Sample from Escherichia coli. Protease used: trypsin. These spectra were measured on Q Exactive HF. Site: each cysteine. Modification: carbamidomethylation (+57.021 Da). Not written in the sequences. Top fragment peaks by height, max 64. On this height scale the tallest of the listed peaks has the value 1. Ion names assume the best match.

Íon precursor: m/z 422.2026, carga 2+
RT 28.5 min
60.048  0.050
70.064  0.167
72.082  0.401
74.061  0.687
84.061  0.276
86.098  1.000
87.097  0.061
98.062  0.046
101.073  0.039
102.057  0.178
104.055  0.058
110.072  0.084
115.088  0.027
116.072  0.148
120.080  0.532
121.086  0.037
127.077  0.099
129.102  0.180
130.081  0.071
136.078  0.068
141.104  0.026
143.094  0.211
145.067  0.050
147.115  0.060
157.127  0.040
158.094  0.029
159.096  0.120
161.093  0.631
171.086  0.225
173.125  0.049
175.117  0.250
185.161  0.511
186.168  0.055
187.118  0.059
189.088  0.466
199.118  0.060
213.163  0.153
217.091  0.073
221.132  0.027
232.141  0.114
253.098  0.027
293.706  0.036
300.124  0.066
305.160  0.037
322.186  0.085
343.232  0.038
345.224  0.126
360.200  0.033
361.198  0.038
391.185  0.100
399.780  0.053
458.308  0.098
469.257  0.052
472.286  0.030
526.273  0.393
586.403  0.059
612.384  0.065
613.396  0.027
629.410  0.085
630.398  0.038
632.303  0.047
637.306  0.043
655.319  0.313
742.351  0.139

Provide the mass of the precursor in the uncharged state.
First m/z − 1.00728, then × 2: 842.391 Da.

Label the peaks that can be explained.
175.12 y(1)
322.19 y(2)
469.26 y(3)
526.27 y(4)
655.32 y(5)
742.35 y(6)
189.09 b(2)
158.09 y(1)-NH3
305.16 y(2)-NH3
637.31 y(5)-H2O
300.12 b(3)-H2O
74.06 a(1)
161.09 a(2)
120.08 imm(F)

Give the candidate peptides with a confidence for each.
#1 TSEGFFR (99%)

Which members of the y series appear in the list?
y1, y2, y3, y4, y5 and y6.

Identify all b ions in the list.
b2.

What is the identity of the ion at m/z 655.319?
At m/z 655.319 the ion is y(5), which denotes the last 5 residues (EGFFR), charge 1+.